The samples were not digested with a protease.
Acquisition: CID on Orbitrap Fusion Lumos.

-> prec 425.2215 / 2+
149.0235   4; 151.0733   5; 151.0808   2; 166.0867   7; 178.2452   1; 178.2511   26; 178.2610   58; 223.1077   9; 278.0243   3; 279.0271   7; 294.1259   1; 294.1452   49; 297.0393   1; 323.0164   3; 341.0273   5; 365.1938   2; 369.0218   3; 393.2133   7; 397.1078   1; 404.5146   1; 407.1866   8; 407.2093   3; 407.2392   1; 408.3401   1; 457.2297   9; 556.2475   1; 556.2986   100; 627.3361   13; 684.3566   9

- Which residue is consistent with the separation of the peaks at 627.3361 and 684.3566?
  With a residue mass of 57.0215, glycine (G) matches the gap of 57.0205.

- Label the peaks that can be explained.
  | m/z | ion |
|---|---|
| 166.0867 | y(1) +F |
| 223.1077 | y(2) +G |
| 294.1452 | y(3) +A |
| 393.2133 | y(4) +V |
| 457.2297 | b(4) |
| 556.2986 | b(5) +V |
| 627.3361 | b(6) +A |
| 684.3566 | b(7) +G |

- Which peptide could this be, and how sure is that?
  1) DEVLVAGF [firm, 98%]